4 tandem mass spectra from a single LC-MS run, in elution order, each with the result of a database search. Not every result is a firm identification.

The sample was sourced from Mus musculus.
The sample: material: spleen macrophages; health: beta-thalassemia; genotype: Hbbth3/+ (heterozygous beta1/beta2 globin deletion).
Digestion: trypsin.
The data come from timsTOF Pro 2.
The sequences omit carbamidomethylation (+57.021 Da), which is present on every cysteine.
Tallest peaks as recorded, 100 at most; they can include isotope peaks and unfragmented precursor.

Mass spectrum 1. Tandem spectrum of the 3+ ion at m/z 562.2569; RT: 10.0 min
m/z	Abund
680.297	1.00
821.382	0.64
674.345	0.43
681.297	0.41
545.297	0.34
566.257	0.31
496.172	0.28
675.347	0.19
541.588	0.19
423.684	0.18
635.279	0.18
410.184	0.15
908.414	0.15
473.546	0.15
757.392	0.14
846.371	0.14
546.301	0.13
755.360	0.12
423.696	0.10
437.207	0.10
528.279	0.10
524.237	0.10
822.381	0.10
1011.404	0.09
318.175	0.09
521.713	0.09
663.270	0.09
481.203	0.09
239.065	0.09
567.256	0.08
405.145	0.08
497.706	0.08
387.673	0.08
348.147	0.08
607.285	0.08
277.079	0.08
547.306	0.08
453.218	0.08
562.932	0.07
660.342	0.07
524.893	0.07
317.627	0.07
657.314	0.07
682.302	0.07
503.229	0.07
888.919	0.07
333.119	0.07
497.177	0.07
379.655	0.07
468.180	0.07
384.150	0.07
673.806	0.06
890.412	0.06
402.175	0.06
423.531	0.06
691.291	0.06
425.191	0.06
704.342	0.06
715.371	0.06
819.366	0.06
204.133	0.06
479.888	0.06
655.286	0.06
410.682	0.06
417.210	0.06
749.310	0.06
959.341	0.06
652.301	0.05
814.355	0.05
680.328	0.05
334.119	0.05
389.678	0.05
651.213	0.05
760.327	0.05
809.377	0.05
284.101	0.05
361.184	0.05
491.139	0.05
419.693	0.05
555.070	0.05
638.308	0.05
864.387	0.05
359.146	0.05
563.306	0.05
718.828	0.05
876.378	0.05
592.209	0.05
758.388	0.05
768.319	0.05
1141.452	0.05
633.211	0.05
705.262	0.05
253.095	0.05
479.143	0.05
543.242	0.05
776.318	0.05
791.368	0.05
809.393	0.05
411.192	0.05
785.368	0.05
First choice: AIHDENPSM[+15.9949]EGGINGK (high, 99%)
Formula: C68H109N21O27S
Species: Mus musculus
Ion assignments: 680.297 b6, 821.382 y8, 674.345 y7, 681.297 b6 M+1, 545.297 y6, 566.257 b5, 496.172 int(HDEN), 675.347 y7 M+1, 908.414 y9, 846.371 b8-H2O, 546.301 y6 M+1, 423.696 b8-H2O++, 437.207 b4, 528.279 y6-NH3, 822.381 y8 M+1, 1011.404 b9, 318.175 y3, 663.270 b6-NH3, 567.256 b5 M+1, 497.706 b9-NH3++, 547.306 y6 M+2, 657.314 y7-NH3, 682.302 b6 M+2, 503.229 y10++, 497.177 int(HDEN) M+1, 890.412 y9-H2O, 204.133 y2, 652.301 a6, 760.327 b7-NH3, 864.387 b8

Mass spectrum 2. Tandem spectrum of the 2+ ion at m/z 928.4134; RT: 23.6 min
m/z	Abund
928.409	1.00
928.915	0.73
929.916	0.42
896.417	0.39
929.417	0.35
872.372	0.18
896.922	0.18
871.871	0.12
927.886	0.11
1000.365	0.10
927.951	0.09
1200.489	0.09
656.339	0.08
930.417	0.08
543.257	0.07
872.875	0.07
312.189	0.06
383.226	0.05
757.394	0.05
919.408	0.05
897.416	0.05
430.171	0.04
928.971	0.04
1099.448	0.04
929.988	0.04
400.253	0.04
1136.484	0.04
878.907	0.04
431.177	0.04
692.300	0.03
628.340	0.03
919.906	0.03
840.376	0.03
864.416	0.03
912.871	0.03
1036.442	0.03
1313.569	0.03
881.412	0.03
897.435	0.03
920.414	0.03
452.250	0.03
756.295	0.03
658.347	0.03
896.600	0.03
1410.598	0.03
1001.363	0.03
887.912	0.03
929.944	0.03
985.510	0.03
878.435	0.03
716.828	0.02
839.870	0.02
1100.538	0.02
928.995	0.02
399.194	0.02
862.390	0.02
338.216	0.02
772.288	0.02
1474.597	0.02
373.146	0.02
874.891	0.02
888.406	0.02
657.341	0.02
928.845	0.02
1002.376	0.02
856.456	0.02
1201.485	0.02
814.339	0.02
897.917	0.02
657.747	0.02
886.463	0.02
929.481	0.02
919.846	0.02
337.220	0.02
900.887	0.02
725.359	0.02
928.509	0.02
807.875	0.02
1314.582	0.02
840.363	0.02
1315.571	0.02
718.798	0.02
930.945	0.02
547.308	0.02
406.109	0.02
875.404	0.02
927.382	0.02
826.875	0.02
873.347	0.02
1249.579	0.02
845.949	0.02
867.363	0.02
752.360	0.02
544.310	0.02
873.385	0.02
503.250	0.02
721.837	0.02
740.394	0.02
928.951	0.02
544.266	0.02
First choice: IPTACITVEDAEM[+15.9949]M[+15.9949]SR (high, 99%)
Formula: C74H126N20O29S3
Species: Mus musculus
Ion assignments: 928.409 precursor++, 928.915 precursor++ M+1, 896.417 precursor-CH4SO++, 872.372 y15++ M+1, 896.922 precursor-CH4SO++ M+1, 871.871 y15++, 1000.365 y8, 1200.489 y10, 656.339 b6, 543.257 b5, 872.875 y15++ M+2, 312.189 b3, 383.226 b4, 757.394 b7, 919.408 precursor-H2O++, 897.416 precursor-CH4SO++ M+2, 430.171 int(PTAC), 1099.448 y9, 1136.484 y10-CH4SO, 692.300 y6-CH4SO, 919.906 precursor-H2O++ M+1, 840.376 y15-CH4SO++ M+1, 1313.569 y11, 920.414 precursor-H2O++ M+2, 756.295 y6, 1001.363 y8 M+1, 985.510 b9, 839.870 y15-CH4SO++, 1100.538 b10, 657.341 b6 M+1, 856.456 b8, 1201.485 y10 M+1, 814.339 y14-H2O++, 897.917 precursor-CH4SO++ M+3, 1314.582 y11 M+1

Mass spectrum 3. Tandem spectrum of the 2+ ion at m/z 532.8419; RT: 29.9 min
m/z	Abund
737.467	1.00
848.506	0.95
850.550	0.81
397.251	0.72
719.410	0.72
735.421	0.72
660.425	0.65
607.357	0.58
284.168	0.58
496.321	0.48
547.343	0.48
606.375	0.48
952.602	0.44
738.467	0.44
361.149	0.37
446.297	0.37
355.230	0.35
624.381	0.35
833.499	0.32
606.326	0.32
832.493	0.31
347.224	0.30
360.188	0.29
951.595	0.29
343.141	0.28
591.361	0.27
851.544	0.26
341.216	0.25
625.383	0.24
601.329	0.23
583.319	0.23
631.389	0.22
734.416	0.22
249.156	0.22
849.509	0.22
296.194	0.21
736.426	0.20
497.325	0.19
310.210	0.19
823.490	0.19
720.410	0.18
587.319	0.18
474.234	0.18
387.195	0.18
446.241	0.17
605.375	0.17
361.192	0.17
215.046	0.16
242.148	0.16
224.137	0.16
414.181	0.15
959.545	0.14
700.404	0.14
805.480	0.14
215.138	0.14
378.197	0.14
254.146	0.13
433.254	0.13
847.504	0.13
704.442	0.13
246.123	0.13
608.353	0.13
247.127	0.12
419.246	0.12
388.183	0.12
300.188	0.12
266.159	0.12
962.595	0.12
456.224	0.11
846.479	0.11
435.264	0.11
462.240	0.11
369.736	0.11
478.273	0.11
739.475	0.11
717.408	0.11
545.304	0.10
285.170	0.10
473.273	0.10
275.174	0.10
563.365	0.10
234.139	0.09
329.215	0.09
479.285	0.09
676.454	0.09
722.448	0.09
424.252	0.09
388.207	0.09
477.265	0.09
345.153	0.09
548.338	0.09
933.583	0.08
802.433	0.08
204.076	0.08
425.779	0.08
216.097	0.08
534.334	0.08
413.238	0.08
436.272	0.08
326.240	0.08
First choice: LTILQVLHK (high, 99%)
Formula: C50H89N13O12
Species: Mus musculus
Ion assignments: 737.467 y6, 850.550 y7, 397.251 y3, 607.357 y5-NH3, 284.168 y2, 496.321 y4, 738.467 y6 M+1, 355.230 int(ILQ), 624.381 y5, 951.595 y8, 341.216 int(LQV), 625.383 y5 M+1, 497.325 y4 M+1, 310.210 b3-H2O, 215.138 b2, 266.159 y2-H2O, 478.273 int(QVLH), 739.475 y6 M+2, 285.170 y2 M+1, 933.583 y8-H2O, 425.779 y7++
Further peaks fit a co-eluting peptide: SQLEAVFLR [z=2] - 216.097 b2, 534.334 y4, 605.375 y5, 734.416 y6, 847.504 y7

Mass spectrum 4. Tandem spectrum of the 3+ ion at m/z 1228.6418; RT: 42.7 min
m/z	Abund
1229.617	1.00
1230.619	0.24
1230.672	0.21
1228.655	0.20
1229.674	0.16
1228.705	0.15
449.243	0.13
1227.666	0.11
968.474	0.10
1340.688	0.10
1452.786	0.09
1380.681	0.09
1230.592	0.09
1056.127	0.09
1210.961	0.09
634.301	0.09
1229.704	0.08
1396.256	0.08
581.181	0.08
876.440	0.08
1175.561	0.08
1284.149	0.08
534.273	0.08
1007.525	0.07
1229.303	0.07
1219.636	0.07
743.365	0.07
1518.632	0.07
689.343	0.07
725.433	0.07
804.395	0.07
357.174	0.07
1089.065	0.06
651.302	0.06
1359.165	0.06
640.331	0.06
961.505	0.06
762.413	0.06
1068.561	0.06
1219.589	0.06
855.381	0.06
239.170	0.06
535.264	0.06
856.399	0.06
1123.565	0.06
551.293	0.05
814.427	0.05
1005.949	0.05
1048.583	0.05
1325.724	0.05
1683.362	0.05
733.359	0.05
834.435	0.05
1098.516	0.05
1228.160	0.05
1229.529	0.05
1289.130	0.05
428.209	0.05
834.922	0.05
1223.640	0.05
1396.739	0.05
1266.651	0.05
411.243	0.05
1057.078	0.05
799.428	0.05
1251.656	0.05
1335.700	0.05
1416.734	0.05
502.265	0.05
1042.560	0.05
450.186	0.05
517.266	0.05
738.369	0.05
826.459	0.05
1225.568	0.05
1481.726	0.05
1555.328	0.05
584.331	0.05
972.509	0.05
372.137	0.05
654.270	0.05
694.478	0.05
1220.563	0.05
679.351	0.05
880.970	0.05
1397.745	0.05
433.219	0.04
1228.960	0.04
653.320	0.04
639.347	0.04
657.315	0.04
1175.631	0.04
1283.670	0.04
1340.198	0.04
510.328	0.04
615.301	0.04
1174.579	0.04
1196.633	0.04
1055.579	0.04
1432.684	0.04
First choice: MATYLAELLILNYGTHVITSVDAGAALVQEDHVR (low, 60%)
Ion assignments: 1452.786 y27++, 1380.681 y13, 1396.256 y26++, 834.435 y16++, 411.243 y3, 433.219 y7-NH3++